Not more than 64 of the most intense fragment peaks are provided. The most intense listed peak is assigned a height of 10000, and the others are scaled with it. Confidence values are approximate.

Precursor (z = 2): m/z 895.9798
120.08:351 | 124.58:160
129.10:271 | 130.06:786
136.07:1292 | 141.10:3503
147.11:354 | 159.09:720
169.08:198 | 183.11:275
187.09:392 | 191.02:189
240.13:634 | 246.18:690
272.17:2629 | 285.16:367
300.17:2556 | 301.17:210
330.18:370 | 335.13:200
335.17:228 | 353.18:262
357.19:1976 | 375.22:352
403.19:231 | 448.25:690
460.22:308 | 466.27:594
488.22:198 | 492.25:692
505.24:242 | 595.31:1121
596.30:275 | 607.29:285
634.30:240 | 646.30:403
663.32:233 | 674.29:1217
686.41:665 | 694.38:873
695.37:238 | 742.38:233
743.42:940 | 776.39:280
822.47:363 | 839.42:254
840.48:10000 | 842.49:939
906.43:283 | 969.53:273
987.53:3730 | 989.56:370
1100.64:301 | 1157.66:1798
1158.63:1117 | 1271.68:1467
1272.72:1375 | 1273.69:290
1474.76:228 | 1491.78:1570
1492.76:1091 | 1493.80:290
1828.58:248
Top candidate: LWGYNGLFPGPTIEVK, 99%
Modifications: none; Theoretical neutral mass: 1789.9403 Da; Precursor mass error: +2.6 ppm; Matched intensity: 65%; Cleavages seen: 12 of 15; Organism: Bacillus subtilis; Neutral mass: 1789.945 Da
Identified fragments:
147.11,y1
246.18,y2
375.22,y3
686.41,y6
743.42,y7
840.48,y8
987.53,y9
1100.64,y10
1157.66,y11
1271.68,y12
1491.78,y14
300.17,b2
357.19,b3
634.30,b5
129.10,y1-H2O
822.47,y8-H2O
969.53,y9-H2O
1474.76,y14-NH3
674.29,b6-NH3
272.17,a2
285.16,internal-NGL
335.13,internal-GYN
353.18,internal-PGPT
595.31,internal-PGPTIE
120.08,imm(F)
136.07,imm(Y)
159.09,imm(W)

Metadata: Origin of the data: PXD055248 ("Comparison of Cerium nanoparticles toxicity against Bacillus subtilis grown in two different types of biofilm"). The origin of the sample is Bacillus subtilis. The study compares the proteome of Bacillus subtilis grown in two biofilm modes, pellicle biofilm and swarming, and the bacterial response to cerium oxide and SiO2 nanoparticles at high and low concentrations in each mode. Shotgun proteomics was used to find differences linked to growth mode, such as sporulation, and to nanoparticle exposure, such as iron homeostasis. The sample: strain: NCIB3610. Proteolysis was carried out with trypsin. Run on Q Exactive.